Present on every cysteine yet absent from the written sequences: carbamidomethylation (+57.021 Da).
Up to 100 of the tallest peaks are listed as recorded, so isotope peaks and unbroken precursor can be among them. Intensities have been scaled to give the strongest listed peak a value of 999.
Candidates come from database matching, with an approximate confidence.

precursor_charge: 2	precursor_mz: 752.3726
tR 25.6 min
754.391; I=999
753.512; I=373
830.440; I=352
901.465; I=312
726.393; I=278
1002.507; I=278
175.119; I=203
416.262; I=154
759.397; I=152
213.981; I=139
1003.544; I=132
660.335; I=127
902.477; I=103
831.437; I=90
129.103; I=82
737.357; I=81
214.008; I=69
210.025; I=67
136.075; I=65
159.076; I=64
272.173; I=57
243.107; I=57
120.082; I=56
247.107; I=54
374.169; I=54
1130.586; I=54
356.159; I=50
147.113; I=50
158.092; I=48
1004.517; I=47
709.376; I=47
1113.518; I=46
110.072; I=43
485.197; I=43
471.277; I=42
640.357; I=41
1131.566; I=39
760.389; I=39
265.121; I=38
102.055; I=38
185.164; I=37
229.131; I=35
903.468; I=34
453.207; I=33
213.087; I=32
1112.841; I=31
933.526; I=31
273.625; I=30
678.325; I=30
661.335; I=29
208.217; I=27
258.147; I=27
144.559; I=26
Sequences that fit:
1) TGTNQTAAVEDAVAR, probability 0.99
Mods: none; Theoretical neutral mass: 1502.7325 Da; Error: -1.2 ppm; Cleavages seen: 9 of 14; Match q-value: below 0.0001
Annotated peaks: y8 830.440 | y9 901.465 | y10 1002.507 | y1 175.119 | y4 416.262 | y7 759.397 | y6 660.335 | y8 iso1 831.437 | b2 159.076 | b4 374.169 | y11 1130.586 | b4-H2O 356.159 | y1-NH3 158.092 | b5-NH3 485.197 | immonium E 102.055 | y2-NH3 229.131 | y6 iso1 661.335

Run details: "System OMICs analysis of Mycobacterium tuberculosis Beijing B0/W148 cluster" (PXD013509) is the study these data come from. The sample comes from Mycobacterium tuberculosis. Proteogenomic and multi-omics characterisation of Mycobacterium tuberculosis strain RUS_B0, a representative of the Beijing B0/W148 cluster, compared with reference strain H37Rv. Label-free proteomics of cultured cells was combined with genome and RNA-seq data to find expression differences, correct gene start sites and identify new genes; the H37Rv proteome came from a separate dataset. The enzyme used for digestion was trypsin. Acquired on Q Exactive.